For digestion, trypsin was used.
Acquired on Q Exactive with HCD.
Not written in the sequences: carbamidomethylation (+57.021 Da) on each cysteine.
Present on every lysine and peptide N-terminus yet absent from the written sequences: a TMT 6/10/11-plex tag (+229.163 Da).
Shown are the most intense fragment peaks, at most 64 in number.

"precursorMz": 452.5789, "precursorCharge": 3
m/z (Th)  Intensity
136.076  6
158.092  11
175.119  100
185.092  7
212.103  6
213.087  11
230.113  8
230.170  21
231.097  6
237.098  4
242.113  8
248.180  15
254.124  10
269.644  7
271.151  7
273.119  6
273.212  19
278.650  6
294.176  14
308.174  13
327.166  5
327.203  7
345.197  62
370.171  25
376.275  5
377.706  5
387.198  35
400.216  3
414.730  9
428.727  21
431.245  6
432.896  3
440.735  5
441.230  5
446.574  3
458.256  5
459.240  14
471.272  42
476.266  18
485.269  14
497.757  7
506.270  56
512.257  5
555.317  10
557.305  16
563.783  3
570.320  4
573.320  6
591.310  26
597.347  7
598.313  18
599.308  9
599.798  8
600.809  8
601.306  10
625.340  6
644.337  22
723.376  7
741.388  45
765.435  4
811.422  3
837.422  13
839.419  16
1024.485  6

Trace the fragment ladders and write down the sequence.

The 3+ precursor at m/z 452.5789 corresponds to a neutral mass of 1354.715 Da.

Series: y; read from: C-terminus; start: water plus a proton (19.018):
y1 175.119: +156.101 = R
y3 387.198: +212.079 = a gap (could be D + P, in either order)
y5 557.305: +170.107 = a gap (could be A + V, or G + L/I, in either order)
y6 644.337: +87.032 = S
y7 741.388: +97.051 = P
Gap from the last y ion to MH+: 614.33 = residues left unassigned

The b ions, taken from the N-terminus, build up from a proton (1.007):
b1 345.197: +344.190 = possibly D, after taking off the terminal +229.16
b2 459.240: +114.043 = N

From b 459.240, y 741.388 and the neutral mass: 156.10 = R

From these steps alone: <gap 344.190>NRPS<gap 170.107><gap 212.079>R.

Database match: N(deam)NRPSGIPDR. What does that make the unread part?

(tmt)-N(deam) weighs 344.190, for the gap of 344.190.
GI weighs 170.106, for the gap of 170.107.
PD weighs 212.080, for the gap of 212.079.
The peptide's calculated mass is 1354.716 Da.

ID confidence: 99%
Fragment annotation: 158.092 (y1-17); 175.119 (y1); 185.092 (int PS); 213.087 (int PD); 230.170 (whole tag); 242.113 (int PSG); 271.151 (int NR); 273.119 (y2-17); 308.174 (b3^2+); 345.197 (b1); 370.171 (y3-17); 387.198 (y3); 400.216 (b5^2+); 428.727 (b6^2+); 431.245 (a2); 440.735 (y8-17^2+); 441.230 (b2-18); 446.574 (precursor-18^3+); 459.240 (b2); 476.266 (b7-18^2+); 485.269 (b7^2+); 497.757 (y9-17^2+); 506.270 (y9^2+); 557.305 (y5); 591.310 (b9^2+); 598.313 (b3-17); 644.337 (y6); 723.376 (y7-18); 741.388 (y7); 839.419 (b6-17)